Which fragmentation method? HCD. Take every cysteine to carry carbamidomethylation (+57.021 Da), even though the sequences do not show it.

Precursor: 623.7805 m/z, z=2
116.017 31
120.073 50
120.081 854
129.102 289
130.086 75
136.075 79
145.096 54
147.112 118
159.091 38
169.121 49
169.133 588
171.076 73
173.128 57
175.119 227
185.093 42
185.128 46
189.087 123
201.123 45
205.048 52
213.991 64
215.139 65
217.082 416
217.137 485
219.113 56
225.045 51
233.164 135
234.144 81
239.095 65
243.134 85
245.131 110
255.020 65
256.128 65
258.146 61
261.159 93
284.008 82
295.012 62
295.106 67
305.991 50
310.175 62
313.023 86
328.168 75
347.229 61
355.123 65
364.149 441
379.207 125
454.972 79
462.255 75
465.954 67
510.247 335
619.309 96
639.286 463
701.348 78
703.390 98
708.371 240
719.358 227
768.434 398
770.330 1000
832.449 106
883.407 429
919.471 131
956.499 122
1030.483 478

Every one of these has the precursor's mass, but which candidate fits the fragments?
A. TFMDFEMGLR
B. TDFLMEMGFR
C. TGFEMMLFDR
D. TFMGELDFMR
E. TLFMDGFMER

It is B, TDFLMEMGFR. How many b and y ions match? 1 for A, 9 for B, 1 for C, 1 for D and 3 for E.

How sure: 0.99
Peaks accounted for: 175.119 y1+, 379.207 y3+, 510.247 y4+, 639.286 y5+, 770.330 y6+, 883.407 y7+, 1030.483 y8+, 217.082 b2+, 364.149 b3+, 189.087 a2+, 217.137 LM-CO internal, 233.164 FL-CO internal, 245.131 LM internal, 261.159 FL internal, 120.081 immonium F